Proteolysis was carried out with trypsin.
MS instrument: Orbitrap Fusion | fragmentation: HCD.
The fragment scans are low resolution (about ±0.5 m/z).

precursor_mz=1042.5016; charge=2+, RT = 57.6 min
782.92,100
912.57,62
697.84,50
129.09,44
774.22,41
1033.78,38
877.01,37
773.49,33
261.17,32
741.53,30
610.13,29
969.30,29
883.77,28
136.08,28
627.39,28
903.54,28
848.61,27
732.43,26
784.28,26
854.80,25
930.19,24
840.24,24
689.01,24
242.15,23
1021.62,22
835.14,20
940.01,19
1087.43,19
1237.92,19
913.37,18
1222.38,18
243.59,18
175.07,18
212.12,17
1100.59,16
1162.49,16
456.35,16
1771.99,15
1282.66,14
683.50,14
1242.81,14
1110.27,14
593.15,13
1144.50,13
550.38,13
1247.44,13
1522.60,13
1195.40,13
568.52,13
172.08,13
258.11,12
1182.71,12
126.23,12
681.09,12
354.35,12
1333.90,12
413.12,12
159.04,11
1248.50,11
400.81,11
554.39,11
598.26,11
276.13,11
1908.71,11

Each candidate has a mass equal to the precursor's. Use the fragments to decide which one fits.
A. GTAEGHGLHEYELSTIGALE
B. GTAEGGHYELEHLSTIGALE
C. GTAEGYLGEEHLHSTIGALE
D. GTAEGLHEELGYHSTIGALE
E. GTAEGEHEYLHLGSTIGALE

B fits best. Totals of matched b and y ions: 11 for A, 13 for B, 10 for C, 9 for D and 11 for E.

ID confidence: confident
Fragment matches: 782.92 [b15-H2O++], 912.57 [b18++], 697.84 [b13++], 1033.78 [prec-H2O++], 877.01 [b17++], 773.49 [b8+], 261.17 [y2+], 741.53 [b14++], 610.13 [b7+], 136.08 [Y immonium], 848.61 [b16++], 835.14 [y15++], 212.12 [b3-H2O+], 1144.50 [b11+], 1182.71 [y11+], 159.04 [b2+]